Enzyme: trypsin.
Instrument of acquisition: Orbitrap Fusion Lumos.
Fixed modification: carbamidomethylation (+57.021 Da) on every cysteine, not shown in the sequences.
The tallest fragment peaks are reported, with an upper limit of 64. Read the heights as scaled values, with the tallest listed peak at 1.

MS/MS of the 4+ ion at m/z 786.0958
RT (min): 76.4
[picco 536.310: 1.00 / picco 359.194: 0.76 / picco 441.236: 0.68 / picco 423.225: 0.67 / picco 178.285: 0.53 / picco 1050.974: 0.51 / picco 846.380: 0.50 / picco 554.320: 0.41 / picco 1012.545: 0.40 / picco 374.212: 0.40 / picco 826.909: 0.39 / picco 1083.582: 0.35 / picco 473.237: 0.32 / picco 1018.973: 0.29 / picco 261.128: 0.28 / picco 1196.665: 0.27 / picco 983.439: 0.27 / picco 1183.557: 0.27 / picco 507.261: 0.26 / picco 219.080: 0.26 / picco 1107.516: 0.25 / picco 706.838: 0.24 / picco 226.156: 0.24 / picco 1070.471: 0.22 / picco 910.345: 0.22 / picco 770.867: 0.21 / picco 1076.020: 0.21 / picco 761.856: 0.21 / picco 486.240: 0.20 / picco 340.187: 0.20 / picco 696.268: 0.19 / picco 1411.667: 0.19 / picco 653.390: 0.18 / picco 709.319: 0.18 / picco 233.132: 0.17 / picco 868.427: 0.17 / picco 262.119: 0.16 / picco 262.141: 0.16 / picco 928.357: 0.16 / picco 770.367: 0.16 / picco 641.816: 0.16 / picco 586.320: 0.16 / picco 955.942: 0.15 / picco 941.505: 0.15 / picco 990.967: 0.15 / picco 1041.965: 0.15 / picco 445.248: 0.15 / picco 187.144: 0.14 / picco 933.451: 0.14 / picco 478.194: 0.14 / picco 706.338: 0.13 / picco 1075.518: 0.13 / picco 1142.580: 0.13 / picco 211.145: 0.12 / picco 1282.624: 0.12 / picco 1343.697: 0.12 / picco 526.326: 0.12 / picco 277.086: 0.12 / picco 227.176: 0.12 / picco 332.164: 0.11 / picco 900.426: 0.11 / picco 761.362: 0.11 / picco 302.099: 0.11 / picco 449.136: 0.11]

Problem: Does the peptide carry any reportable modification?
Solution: Yep: oxidation on M2 and oxidation on M13.

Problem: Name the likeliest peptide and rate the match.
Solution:
- AM(+15.99)FNTDMTIGDEM(+15.99)LQEVLSHHSDTQMK: high, 98%

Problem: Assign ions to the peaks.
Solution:
b2	219.080
y2-17	261.128
GDE internal	302.099
GDEM(+15.99) internal	449.136
FNTD internal	478.194
y4	507.261
y11(2+)	641.816
b6	696.268
y12(2+)	706.338
y6	709.319
y13-18(2+)	761.362
y13-17(2+)	761.856
y13(2+)	770.367
y13(2+) iso1	770.867
y14(2+)	826.909
y7	846.380
y15-64(2+)	868.427
y15(2+)	900.426
b8-18	910.345
b8	928.357
y16-18(2+)	955.942
y8	983.439
y18-64(2+)	1018.973
y18-18(2+)	1041.965
y18(2+)	1050.974
y9	1070.471
y19-64(2+)	1075.518
y19-64(2+) iso1	1076.020
y19(2+)	1107.516
y10	1183.557
y11	1282.624
y12	1411.667

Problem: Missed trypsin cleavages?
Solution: Zero missed sites.

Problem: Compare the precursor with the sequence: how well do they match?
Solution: The deviation from the calculated m/z of 786.0963 is -0.6 ppm.

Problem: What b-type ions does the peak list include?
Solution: b2, b6 and b8.

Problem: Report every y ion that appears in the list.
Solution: y4, y6, y7, y8, y9, y10, y11, y12, y13, y14, y15, y18 and y19.